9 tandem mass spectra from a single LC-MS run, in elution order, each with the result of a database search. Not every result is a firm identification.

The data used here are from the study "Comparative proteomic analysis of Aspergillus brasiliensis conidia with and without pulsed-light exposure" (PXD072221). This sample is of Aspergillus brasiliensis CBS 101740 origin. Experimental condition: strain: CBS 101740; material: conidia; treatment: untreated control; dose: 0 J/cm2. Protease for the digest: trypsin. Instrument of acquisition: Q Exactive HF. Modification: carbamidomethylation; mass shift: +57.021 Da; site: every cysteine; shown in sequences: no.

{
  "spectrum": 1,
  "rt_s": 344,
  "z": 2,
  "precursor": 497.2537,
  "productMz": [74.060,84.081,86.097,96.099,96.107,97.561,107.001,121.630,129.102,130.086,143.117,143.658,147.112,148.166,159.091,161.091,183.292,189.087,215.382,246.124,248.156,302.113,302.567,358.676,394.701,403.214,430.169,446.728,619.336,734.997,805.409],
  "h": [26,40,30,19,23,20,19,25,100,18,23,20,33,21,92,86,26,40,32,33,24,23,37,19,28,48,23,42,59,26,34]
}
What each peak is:
147.11 y1
248.16 y2
619.34 y5
805.41 y6
403.21 y6^2
446.73 y7^2
189.09 b2
129.10 y1-H2O
130.09 y1-NH3
394.70 y6-NH3^2
74.06 a1
161.09 a2
302.11 int WD
430.17 int WDQ
84.08 K-NH3 immonium
159.09 W immonium
Suggested sequence: TSWDQKTK
Chance of being right: 98%
Modified residues: none | Error: +0.1 ppm | Explained intensity: 66% | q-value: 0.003 | Protein: Nephrocystin 3-like N-terminal domain-containing protein (ASPBRDRAFT_162737, A0A1L9U5M6)

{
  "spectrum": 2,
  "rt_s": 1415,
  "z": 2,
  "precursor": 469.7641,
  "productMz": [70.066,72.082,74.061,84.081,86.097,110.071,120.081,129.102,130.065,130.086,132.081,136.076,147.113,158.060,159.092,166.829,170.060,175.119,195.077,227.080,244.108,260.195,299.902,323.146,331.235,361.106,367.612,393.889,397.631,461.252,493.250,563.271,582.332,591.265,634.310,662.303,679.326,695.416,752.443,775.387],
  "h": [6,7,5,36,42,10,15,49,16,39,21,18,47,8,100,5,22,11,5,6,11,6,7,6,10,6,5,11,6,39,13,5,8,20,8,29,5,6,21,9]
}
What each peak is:
147.11 y1
260.20 y2
331.24 y3
582.33 y5
695.42 y6
752.44 y7
244.11 b2
679.33 b6
129.10 y1-H2O
130.09 y1-NH3
591.27 b5-NH3
662.30 b6-NH3
775.39 b7-NH3
461.25 parent-NH3^2
323.15 int NHA
84.08 K-NH3 immonium
86.10 L/I immonium
110.07 H immonium
159.09 W immonium
Suggested sequence: WGINHALK
Chance of being right: 99%
Modified residues: none | Error: +0.3 ppm | Explained intensity: 71% | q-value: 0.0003 | Protein: Pyruvate kinase (ASPBRDRAFT_29814, A0A1L9UMT3)

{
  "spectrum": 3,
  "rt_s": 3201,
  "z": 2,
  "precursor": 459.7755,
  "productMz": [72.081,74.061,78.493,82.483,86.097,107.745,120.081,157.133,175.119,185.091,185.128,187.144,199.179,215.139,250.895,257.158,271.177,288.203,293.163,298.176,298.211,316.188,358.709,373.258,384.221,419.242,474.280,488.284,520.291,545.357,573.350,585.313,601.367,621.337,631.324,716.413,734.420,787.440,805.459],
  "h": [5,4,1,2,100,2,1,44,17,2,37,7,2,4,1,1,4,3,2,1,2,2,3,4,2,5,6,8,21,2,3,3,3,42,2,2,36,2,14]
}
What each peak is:
175.12 y1
288.20 y2
419.24 y3
520.29 y4
621.34 y5
734.42 y6
805.46 y7
185.13 b2
298.21 b3
271.18 y2-NH3
716.41 y6-H2O
358.71 y6-H2O^2
787.44 y7-H2O
157.13 a2
187.14 int LT-CO
215.14 int LT
298.18 int LTT-H2O
316.19 int LTT
74.06 T immonium
86.10 L/I immonium
Suggested sequence: LALTTMLR
Chance of being right: 99%
Modified residues: none | Error: -0.4 ppm | Explained intensity: 87% | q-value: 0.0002 | Protein: linoleate 8R-lipoxygenase (ASPBRDRAFT_127895, A0A1L9UH05)

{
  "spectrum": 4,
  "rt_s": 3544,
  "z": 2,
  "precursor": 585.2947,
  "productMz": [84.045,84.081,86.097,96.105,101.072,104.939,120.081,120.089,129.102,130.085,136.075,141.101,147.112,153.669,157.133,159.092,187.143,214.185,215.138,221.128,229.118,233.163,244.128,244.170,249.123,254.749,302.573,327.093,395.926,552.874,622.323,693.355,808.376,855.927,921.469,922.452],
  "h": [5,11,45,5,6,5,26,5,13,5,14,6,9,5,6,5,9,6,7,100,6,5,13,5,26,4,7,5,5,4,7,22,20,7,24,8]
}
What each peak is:
147.11 y1
622.32 y6
693.36 y7
808.38 y8
921.47 y9
249.12 b2
129.10 y1-H2O
130.09 y1-NH3
221.13 a2
229.12 int LD
84.08 K-NH3 immonium
86.10 L/I immonium
120.08 F immonium
Suggested sequence: TFLDAGGDFVK
Chance of being right: 99%
Modified residues: none | Error: -1.4 ppm | Explained intensity: 68% | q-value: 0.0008 | Protein: Dipeptidyl peptidase 3 (ASPBRDRAFT_44409, A0A1L9UIK4)

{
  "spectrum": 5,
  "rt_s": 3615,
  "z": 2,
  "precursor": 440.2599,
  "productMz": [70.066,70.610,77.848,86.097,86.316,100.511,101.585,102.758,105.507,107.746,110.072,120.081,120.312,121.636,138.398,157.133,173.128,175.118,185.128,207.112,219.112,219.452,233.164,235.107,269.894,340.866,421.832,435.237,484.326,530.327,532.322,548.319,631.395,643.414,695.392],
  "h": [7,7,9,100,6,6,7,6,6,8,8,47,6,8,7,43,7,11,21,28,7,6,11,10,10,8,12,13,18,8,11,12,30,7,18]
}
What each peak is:
175.12 y1
435.24 y3
548.32 y4
695.39 y5
185.13 b2
484.33 y4-CH4SO
631.40 y5-CH4SO
157.13 a2
219.11 int AF
86.10 L/I immonium
120.08 F immonium
Suggested sequence: LAFLM(ox)LR
Chance of being right: 95%
Modified residues: oxidation on M5 | Error: +0.5 ppm | Explained intensity: 60% | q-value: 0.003 | Protein: Aspartate--tRNA ligase, cytoplasmic (ASPBRDRAFT_123323, A0A1L9ULU7)

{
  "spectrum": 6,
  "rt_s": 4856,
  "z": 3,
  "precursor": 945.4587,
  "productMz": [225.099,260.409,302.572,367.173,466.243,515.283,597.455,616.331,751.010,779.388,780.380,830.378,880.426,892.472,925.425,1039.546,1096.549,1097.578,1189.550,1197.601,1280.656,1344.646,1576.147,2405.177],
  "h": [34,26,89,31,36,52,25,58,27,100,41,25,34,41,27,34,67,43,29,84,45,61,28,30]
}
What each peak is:
515.28 y5
616.33 y6
779.39 y7
892.47 y8
1039.55 y9
1096.55 y10
1197.60 y11
1344.65 y12
Suggested sequence: ATENQNTGVVFSEIM(ox)TGFIYTGPDVK
Chance of being right: 90%
Modified residues: oxidation on M15 | Error: +2.2 ppm | Explained intensity: 47% | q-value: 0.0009 | Protein: Cholesterol oxidase (ASPBRDRAFT_204420, A0A1L9URA2)

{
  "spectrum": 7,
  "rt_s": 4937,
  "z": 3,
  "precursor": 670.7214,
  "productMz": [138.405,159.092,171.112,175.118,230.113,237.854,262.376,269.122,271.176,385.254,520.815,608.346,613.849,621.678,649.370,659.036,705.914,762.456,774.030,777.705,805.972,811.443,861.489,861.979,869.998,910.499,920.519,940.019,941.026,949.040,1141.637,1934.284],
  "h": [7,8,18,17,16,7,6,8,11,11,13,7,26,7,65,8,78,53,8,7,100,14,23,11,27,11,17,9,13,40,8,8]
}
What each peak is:
175.12 y1
385.25 y3
520.82 y9^2
613.85 y10^2
649.37 y11^2
705.91 y12^2
762.46 y13^2
805.97 y14^2
870.00 y15^2
920.52 y16^2
949.04 y17^2
171.11 b2
861.98 b16^2
271.18 y2-NH3
811.44 y7-NH3
910.50 y8-NH3
861.49 y15-NH3^2
940.02 y17-H2O^2
230.11 int TQ
159.09 W immonium
Suggested sequence: LGTQSLLAWLVASERPLR
Chance of being right: 99%
Modified residues: none | Error: +0.1 ppm | Explained intensity: 86% | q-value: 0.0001 | Protein: Nephrocystin 3-like N-terminal domain-containing protein (ASPBRDRAFT_162737, A0A1L9U5M6)

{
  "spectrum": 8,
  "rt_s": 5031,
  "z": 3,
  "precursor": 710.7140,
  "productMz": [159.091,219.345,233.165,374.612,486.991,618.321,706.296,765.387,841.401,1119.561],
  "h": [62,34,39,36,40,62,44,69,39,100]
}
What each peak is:
618.32 y5
765.39 y6
1119.56 y9
159.09 W immonium
Suggested sequence: LPVSDVTISVPAWFTDVQR
Chance of being right: 60%
Lower-ranked matches: none of these (40%)

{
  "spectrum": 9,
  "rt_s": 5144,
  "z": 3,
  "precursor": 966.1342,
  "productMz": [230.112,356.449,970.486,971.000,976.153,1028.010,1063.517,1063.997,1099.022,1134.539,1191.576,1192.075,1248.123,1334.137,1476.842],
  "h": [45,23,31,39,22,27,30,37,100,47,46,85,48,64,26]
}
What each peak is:
970.49 y16^2
1028.01 y17^2
1063.52 y18^2
1099.02 y19^2
1134.54 y20^2
1191.58 y21^2
1248.12 y22^2
1334.14 y24^2
230.11 b2
1192.08 y21^2 13C
Suggested sequence: TQGDLNAAADILCELQVETFGSMTRR
Chance of being right: 90%
Modified residues: only the fixed ones | Error: -1.6 ppm | Explained intensity: 78% | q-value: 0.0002 | Protein: PCI domain-containing protein (ASPBRDRAFT_114670, A0A1L9V2S8)